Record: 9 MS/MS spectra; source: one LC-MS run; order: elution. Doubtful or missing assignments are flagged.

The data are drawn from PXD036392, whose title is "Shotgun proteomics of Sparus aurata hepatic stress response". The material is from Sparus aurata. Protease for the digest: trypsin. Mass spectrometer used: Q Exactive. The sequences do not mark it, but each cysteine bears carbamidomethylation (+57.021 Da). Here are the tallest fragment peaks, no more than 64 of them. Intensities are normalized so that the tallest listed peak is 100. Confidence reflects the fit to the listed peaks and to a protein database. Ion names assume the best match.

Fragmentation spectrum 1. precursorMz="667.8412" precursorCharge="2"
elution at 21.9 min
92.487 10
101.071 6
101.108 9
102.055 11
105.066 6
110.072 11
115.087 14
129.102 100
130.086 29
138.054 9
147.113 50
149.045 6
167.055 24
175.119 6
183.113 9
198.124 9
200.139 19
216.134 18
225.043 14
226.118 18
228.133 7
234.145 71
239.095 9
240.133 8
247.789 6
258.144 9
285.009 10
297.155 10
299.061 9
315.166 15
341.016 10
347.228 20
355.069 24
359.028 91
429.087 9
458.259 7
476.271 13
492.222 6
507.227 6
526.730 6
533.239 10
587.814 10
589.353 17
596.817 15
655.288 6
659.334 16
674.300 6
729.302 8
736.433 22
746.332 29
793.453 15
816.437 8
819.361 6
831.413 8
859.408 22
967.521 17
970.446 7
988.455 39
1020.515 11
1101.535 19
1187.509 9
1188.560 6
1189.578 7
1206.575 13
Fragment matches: y1+ +K = 147.113, y2+ +S = 234.145, y3+ +I = 347.228, y4+ +E = 476.271, y5+ +I = 589.353, y9+ = 1020.515, y11+ +GE = 1206.575, b3+ +KGE = 315.166, b7+ = 746.332, b8+ +I = 859.408, b9+ +E = 988.455, b10+ +I = 1101.535, b11+ +S = 1188.560, y1-H2O+ = 129.102, y1-NH3+ = 130.086, y2-H2O+ = 216.134, y4-H2O+ = 458.259, b3-H2O+ = 297.155, b7-NH3+ = 729.302, b9-H2O+ = 970.446, a1+ = 101.108, a8+ = 831.413, precursor-NH3++ = 659.334, imm. Q = 101.071, imm. E = 102.055
Hits:
* KGESQTDIEISK: 0.99
Calculated mass: 1333.6725 Da
Matched intensity: 53%
Cleavages seen: 7 of 11
Taxon: Sparus aurata
Another precursor seems to contribute: AAPQSSGPPPAAGVK (2+), giving b3+ = 240.133, y8+ = 736.433, y9+ = 793.453, y11+ = 967.521

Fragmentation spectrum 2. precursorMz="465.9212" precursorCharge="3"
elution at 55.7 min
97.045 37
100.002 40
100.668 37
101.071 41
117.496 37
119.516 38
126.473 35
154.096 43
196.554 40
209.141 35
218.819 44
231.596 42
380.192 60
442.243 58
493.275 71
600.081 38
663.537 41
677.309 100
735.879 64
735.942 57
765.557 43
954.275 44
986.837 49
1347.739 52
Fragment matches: y6+ = 677.309, b3+ +HEI = 380.192, b4+ +L = 493.275, imm. Q = 101.071
Hits:
* HEILLISAEQDK: 0.90
Calculated mass: 1394.7405 Da
Matched intensity: 24%
Cleavages seen: 3 of 11

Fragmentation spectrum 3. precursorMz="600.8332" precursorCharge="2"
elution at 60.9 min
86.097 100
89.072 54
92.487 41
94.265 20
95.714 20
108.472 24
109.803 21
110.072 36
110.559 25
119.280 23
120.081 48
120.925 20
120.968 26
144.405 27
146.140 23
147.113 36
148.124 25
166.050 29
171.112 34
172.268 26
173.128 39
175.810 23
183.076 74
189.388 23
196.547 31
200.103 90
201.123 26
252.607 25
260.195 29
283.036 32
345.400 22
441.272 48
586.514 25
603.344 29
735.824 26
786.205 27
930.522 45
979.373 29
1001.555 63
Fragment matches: y1+ +K = 147.113, y2+ +L = 260.195, y9+ = 930.522, y10+ +A = 1001.555, b2+ +AQ = 200.103, b2-NH3+ = 183.076, imm. L/I = 86.097
Hits:
* AQASLNAGLDLK: 0.90
Calculated mass: 1199.6510 Da
Matched intensity: 32%
Cleavages seen: 4 of 11
Taxon: Sparus aurata

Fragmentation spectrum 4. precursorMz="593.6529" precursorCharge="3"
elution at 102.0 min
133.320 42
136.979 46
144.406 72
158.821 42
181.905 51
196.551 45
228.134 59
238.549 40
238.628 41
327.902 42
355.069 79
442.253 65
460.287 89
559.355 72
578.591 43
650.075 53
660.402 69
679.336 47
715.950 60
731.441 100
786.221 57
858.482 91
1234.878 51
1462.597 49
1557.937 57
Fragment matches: y4+ = 460.287, y5+ +V = 559.355, y6+ +T = 660.402, y7+ +A = 731.441, b4++ = 238.628
Hits:
* KYSPQEIAMATVTALR: 0.55
* KFTPQEVAM[Oxidation]ATVTALR: 0.35

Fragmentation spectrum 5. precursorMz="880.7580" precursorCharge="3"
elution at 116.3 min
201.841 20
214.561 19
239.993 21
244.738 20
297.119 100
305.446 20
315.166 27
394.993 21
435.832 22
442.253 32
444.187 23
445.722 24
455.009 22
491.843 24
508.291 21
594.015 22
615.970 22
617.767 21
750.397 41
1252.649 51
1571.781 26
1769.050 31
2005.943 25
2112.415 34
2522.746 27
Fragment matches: y6+ = 750.397, y11+ = 1252.649, b3+ +[Gln->pyro-Glu]-QGQ = 297.119, b4+ +F = 444.187
Hits:
* [Gln->pyro-Glu]-QGQFSNPETPGYVGFANLPNQVHR: 0.60
* another sequence or form: 0.40

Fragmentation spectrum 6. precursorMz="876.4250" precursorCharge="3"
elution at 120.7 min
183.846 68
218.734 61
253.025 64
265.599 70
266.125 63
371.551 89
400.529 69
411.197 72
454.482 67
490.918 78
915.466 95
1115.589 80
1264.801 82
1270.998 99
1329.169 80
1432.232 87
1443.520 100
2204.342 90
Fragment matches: y8+ = 915.466, y10+ +TV = 1115.589, b2+ +HQ = 266.125
Hits:
* HQILEQAVEDYADTVHQLSSTSR: 0.60
* another sequence or form: 0.40

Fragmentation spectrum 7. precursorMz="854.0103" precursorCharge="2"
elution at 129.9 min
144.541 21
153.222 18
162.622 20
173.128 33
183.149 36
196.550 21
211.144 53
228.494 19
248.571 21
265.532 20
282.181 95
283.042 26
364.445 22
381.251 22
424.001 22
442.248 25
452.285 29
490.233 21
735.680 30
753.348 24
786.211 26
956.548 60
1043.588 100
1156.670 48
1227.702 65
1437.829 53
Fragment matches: y9+ = 956.548, y10+ +S = 1043.588, y11+ +I = 1156.670, y12+ +A = 1227.702, y14+ +PL = 1437.829, internal PLA = 282.181, internal AVPL = 381.251
Hits:
* VAVPLAISGGQIAILER: 0.90
Calculated mass: 1706.0091 Da
Matched intensity: 48%
Cleavages seen: 5 of 16
Taxon: Sparus aurata

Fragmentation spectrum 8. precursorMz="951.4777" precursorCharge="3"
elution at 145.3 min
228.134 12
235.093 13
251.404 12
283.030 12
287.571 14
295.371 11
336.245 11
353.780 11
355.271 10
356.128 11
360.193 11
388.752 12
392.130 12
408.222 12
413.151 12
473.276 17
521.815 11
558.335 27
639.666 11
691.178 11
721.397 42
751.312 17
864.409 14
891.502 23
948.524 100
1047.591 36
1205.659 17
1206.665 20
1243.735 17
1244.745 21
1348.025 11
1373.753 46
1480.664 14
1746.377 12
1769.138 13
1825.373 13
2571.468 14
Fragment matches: y5+ = 558.335, y6+ +Y = 721.397, y8+ +GI = 891.502, y9+ +G = 948.524, y10+ +V = 1047.591, y12+ +SA = 1205.659, y14+ +PA = 1373.753, b3+ +MME = 392.130, b6+ +PVY = 751.312, a2+ = 235.093, internal VQ = 228.134, internal PVY = 360.193, internal PVYL = 473.276, y12+ iso1 = 1206.665
Hits:
* MMEPVYLVEVQCPASAVGGIYGVLNR: 0.90
Calculated mass: 2851.4071 Da
Matched intensity: 58%
Cleavages seen: 9 of 25

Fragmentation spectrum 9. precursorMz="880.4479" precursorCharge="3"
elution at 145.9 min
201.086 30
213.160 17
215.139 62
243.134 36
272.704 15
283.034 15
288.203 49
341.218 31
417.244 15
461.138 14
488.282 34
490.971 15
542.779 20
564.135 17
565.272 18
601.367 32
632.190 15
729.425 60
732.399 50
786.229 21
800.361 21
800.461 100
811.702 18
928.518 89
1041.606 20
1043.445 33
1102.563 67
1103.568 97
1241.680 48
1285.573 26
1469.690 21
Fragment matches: y2+ +LR = 288.203, y3+ +E = 417.244, y4+ +A = 488.282, y5+ +I = 601.367, y6+ +Q = 729.425, y7+ +A = 800.461, y8+ +Q = 928.518, y9+ +L = 1041.606, y11+ +AE = 1241.680, b2+ +LE = 243.134, b11+ = 1285.573, b13+ +IA = 1469.690, a2+ = 215.139, internal AE = 201.086
Hits:
* LEGDFTEIHDQIAELQAQIAELR: 0.99
Calculated mass: 2638.3239 Da
Matched intensity: 56%
Cleavages seen: 12 of 22
Taxon: Sparus aurata